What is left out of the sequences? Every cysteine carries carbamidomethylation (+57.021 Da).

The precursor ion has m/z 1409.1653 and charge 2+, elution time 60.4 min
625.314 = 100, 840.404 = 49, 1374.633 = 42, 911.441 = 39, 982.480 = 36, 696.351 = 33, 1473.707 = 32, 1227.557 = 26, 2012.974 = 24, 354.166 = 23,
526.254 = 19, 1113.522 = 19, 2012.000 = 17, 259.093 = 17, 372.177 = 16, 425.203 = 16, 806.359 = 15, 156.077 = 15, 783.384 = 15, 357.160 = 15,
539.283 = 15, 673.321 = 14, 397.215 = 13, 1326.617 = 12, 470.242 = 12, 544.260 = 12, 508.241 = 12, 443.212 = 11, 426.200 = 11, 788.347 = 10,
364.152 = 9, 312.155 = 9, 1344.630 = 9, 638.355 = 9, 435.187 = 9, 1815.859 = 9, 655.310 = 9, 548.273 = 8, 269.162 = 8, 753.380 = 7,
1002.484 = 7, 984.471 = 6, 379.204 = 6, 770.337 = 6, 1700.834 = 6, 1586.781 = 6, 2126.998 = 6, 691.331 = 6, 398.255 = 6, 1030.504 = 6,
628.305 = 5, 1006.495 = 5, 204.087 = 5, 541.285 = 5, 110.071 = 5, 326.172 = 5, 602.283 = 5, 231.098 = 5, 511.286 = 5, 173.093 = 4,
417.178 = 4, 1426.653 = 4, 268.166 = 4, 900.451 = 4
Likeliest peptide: EELATFDPVDNIVFNMAAGSAPMQLH, probability 0.99
Monoisotopic mass: 2816.3150 Da
Error: +0.4 ppm
Protein match: Apolipoprotein M (APOM, O95445)
Residues: 58-83
Organism: Homo sapiens
Observed mass: 2816.316 Da
Fragment ions: 625.314 [y5], 840.404 [y8], 1374.633 [y13], 911.441 [y9], 982.480 [y10], 696.351 [y6], 1473.707 [y14], 1227.557 [y12], 354.166 [b3-18], 526.254 [b5-18], 1113.522 [y11], 2012.000 [y19], 259.093 [b2], 372.177 [b3], 425.203 [b4-18], 806.359 [b7], 156.077 [y1], 783.384 [y7], 357.160 [int PMQ], 539.283 [int PVDNI], 673.321 [b6-18], 397.215 [y3], 1326.617 [b12-18], 470.242 [int PMQL], 544.260 [b5], 443.212 [b4], 426.200 [int PVDN], 788.347 [b7-18], 364.152 [int TFD], 312.155 [int DPV], 1344.630 [b12], 638.355 [int PVDNIV], 435.187 [int ATFD], 1815.859 [y17], 269.162 [y2], 1002.484 [b9], 984.471 [b9-18], 1700.834 [y16], 1586.781 [y15], 2126.998 [y20], 691.331 [b6], 1006.495 [y19^2+], 110.071 [imm. H], 231.098 [a2], 173.093 [int AT]

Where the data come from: Sampled organism(s): Homo sapiens. Fragmentation: HCD.